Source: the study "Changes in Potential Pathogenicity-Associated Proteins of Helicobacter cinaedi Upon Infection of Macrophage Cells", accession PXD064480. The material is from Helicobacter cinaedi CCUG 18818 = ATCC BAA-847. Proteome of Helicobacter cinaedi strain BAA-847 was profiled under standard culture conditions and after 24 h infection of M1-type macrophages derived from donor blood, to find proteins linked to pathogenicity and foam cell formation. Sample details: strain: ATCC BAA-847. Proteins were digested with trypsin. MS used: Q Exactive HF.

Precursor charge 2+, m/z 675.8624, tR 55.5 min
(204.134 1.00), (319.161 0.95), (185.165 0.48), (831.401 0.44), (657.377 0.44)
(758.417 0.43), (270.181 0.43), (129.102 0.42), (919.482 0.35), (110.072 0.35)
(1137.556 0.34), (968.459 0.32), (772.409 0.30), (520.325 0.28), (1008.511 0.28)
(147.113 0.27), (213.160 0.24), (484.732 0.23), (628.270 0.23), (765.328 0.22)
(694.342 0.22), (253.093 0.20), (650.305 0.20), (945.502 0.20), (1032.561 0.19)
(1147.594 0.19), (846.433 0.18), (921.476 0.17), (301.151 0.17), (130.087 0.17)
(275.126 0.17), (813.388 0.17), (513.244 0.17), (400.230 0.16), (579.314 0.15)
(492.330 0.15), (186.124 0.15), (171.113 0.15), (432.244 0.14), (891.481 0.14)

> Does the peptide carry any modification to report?
Yes, it bears deamidation on N10.

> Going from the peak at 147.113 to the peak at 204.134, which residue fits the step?
Between the peaks lies a gap of 57.021, matching glycine (G), for which the residue mass is 57.021.

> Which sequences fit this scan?
LGVIHHDFIN(+0.98)GK
Conf.: firm, 99%

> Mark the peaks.
y1: 147.113
y2: 204.134
y3: 319.161
y4: 432.244
y5: 579.314
y6: 694.342
y7: 831.401
y8: 968.459
y8++: 484.732
b2: 171.113
b3: 270.181
b5: 520.325
b6: 657.377
b7: 772.409
b8: 919.482
b9: 1032.561
b10: 1147.594
y1-H2O: 129.102
y1-NH3: 130.087
y2-H2O: 186.124
y3-H2O: 301.151
y7-H2O: 813.388
a5: 492.330
a8: 891.481
VI-CO internal: 185.165
VI internal: 213.160
HD internal: 253.093
HH internal: 275.126
HDFI internal: 513.244
Imm-H: 110.072